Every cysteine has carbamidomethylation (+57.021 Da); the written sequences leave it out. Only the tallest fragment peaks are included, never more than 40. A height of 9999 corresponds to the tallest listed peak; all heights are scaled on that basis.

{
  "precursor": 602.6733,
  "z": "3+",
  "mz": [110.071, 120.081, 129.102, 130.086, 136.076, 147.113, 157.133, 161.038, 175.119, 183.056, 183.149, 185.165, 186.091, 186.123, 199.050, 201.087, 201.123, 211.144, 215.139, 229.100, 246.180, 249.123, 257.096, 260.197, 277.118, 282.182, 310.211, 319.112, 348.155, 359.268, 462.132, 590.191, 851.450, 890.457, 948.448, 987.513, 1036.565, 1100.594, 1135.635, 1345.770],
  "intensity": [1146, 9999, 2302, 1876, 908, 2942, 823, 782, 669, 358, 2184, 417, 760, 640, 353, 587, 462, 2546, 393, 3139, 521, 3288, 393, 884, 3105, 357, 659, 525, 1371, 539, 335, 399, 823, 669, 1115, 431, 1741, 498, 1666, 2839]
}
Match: FEALPLVGKSEFELVK - 99%
Molecular formula: C86H136N18O24; Monoisotopic mass: 1804.9975 Da; Error: +0.3 ppm; Explained intensity: 72%; Protein's organism: Spodoptera frugiperda; Neutral mass: 1804.998 Da
Assigned peaks: imm F = 120.081, y1-18 = 129.102, y1-17 = 130.086, y1 = 147.113, int(LP-28) = 183.149, int(GK) = 186.123, int(EA) = 201.087, int(LP) = 211.144, y2 = 246.180, a2 = 249.123, b2 = 277.118, int(ALP) = 282.182, int(PLV) = 310.211, b3 = 348.155, y3 = 359.268, y7 = 851.450, y9 = 1036.565, y10 = 1135.635, y12 = 1345.770

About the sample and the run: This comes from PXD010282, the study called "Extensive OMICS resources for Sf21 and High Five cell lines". Organisms in this study: Spodoptera frugiperda and Trichoplusia ni. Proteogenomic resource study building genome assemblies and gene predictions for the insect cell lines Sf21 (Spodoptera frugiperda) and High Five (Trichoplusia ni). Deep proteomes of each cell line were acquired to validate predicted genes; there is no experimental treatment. Sample conditions: strain: Sf21; material: cells; extract: tryptic peptides, high pH reversed-phase prefractionated; method: MaxQuant Andromeda peak list, HCD FTMS. Digestion was done with trypsin. Note that fragments of known charge are reported as if singly charged.